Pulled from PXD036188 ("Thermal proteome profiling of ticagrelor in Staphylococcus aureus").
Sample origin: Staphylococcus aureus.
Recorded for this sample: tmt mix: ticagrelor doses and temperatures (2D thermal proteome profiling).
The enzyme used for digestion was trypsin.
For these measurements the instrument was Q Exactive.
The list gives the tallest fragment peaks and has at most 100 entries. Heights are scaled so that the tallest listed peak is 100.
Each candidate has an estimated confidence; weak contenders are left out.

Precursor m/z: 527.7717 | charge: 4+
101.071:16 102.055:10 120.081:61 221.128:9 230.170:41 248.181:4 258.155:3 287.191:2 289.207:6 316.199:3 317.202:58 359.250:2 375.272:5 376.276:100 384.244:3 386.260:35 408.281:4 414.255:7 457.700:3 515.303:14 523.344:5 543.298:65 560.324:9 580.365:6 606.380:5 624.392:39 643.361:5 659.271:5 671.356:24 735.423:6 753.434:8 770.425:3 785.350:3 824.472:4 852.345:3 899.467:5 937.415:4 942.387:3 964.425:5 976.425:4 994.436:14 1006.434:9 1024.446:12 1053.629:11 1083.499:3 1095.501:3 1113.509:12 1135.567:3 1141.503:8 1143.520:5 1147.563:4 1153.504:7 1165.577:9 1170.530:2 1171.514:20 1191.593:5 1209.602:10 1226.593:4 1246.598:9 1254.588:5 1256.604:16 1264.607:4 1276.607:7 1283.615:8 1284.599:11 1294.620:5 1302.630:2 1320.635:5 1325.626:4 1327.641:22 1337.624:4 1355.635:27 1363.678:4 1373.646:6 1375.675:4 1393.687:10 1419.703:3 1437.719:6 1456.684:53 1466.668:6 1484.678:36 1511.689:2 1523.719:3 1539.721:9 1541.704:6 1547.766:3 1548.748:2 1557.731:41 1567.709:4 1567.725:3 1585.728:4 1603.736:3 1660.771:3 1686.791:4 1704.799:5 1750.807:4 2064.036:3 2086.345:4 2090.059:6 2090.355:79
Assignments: immonium Q at 101.071, immonium E at 102.055, immonium F at 120.081, intact tag at 230.170, a1 at 289.207, b1 at 317.202, y1-NH3 at 359.250, y1 at 376.276, a2 at 386.260, b2 at 414.255, a3 at 515.303, y2 at 523.344, b3 at 543.298, y3-H2O at 606.380, y3 at 624.392, a4 at 643.361, b4 at 671.356, y4-H2O at 735.423, y4 at 753.434, b5 at 770.425, y5 at 824.472, b6 at 937.415, b7-H2O at 1006.434, b7 at 1024.446, a8 at 1143.520, b8-H2O at 1153.504, b8 at 1171.514, a9 at 1256.604, b9 at 1284.599, y9-H2O at 1320.635, a10 at 1327.641, b10-H2O at 1337.624, b10 at 1355.635, y10-H2O at 1419.703, y10 at 1437.719, a11 at 1456.684, b11-H2O at 1466.668, b11 at 1484.678, y11-H2O at 1547.766, y11-NH3 at 1548.748, a12 at 1557.731, b12-H2O at 1567.709, b12 at 1585.728
Hits:
* (+229.16)-SPEQVESFLAETFK(+229.16) with a calcium ion in place of two protons (+37.947 Da); the site is not settled (probable)
Neutral mass: 2107.058 Da